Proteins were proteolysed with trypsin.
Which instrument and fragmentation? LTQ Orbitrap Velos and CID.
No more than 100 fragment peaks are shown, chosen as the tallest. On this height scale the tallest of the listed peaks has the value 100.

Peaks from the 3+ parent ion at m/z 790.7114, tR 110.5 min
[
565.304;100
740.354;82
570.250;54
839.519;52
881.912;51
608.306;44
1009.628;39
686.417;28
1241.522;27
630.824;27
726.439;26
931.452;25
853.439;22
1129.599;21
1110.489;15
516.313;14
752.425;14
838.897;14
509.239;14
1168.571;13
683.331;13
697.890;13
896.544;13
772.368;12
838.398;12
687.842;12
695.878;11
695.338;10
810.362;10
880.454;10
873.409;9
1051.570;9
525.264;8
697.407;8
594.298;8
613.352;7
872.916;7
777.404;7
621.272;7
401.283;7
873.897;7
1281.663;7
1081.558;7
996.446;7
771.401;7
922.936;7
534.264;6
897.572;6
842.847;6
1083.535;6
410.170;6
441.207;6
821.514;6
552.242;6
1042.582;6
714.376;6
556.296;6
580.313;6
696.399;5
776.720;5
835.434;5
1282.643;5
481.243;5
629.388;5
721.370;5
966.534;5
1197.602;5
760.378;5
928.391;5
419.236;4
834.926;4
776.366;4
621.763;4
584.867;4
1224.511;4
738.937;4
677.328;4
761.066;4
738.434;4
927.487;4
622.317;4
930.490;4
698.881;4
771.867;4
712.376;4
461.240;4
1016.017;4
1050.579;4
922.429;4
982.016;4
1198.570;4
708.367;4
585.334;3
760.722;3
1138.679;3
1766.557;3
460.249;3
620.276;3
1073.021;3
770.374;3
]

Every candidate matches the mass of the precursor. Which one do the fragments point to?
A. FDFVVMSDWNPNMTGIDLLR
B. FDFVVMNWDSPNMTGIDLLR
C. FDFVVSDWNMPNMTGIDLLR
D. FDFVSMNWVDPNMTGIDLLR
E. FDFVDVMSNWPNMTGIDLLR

Chosen: C (FDFVVSDWNMPNMTGIDLLR).

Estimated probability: 99%
Fragment assignments:
m/z 401.28: y3+
m/z 410.17: b3+
m/z 461.24: internal DFVV
m/z 481.24: a4+
m/z 509.24: b4+
m/z 516.31: y4+
m/z 556.30: y10-H2O++
m/z 565.30: y10++
m/z 580.31: a5+
m/z 608.31: b5+
m/z 622.32: y11-NH3++
m/z 630.82: y11++
m/z 677.33: b6-H2O+
m/z 686.42: y6+
m/z 687.84: y12++
m/z 695.34: b6+
m/z 772.37: y13-NH3++
m/z 810.36: b7+
m/z 838.40: y14++
m/z 838.90: y14++ isotope
m/z 872.92: y15-H2O++
m/z 873.41: y15-NH3++
m/z 881.91: y15++
m/z 922.94: y16-NH3++
m/z 931.45: y16++
m/z 996.45: b8+
m/z 1110.49: b9+
m/z 1129.60: y10+
m/z 1224.51: b10-NH3+
m/z 1241.52: b10+